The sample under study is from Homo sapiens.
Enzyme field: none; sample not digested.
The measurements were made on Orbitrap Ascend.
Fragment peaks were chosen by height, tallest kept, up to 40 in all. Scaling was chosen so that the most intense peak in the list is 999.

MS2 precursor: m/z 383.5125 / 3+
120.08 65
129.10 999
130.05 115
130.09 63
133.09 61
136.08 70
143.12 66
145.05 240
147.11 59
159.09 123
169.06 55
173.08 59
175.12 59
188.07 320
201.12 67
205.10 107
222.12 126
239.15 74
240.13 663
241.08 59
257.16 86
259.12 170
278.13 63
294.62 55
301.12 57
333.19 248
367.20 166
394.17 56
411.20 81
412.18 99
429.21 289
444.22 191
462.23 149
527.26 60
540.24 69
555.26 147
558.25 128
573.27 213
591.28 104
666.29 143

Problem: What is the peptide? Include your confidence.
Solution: KQGDEEEKW (high, 99%)

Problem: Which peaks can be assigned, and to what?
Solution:
m/z 120.08: b2-H2O++
m/z 159.09: imm W
m/z 205.10: y1
m/z 239.15: b2-H2O
m/z 240.13: b2-NH3
m/z 257.16: b2
m/z 301.12: QGD internal
m/z 333.19: y2
m/z 411.20: b4-H2O
m/z 412.18: b4-NH3
m/z 429.21: b4
m/z 444.22: y3-H2O
m/z 462.23: y3
m/z 540.24: b5-H2O
m/z 558.25: b5
m/z 573.27: y4-H2O
m/z 591.28: y4

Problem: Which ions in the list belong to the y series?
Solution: y1, y2, y3 and y4.

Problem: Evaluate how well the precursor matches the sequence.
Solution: Theoretical m/z 383.5121; mass error +1.0 ppm.

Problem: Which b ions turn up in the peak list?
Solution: b2, b4 and b5.